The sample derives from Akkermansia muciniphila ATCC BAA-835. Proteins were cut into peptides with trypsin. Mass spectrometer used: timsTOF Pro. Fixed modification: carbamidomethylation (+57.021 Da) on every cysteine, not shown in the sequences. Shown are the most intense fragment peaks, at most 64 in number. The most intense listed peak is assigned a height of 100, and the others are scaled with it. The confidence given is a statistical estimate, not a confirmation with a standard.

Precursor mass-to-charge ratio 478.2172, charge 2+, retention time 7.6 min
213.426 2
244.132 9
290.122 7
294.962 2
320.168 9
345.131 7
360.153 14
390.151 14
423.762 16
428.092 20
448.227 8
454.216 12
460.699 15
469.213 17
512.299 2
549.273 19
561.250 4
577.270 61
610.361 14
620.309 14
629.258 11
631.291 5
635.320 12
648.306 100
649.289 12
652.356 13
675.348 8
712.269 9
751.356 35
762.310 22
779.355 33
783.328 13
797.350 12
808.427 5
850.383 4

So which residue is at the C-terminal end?
Serine (S)

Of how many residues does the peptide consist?
Residue count: 8.

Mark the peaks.
320.168 b2+ +RY, 448.227 b3+ +Q, 577.270 b4+ +E, 648.306 b5+ +A, 850.383 b7+ +MA, 549.273 a4+, 620.309 a5+, 469.213 precursor-H2O++

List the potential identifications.
* RYQEAMAS: near certain

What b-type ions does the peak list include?
b2, b3, b4, b5 and b7.

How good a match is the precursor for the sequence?
The computed m/z is 478.2187; the error is therefore -3.2 ppm.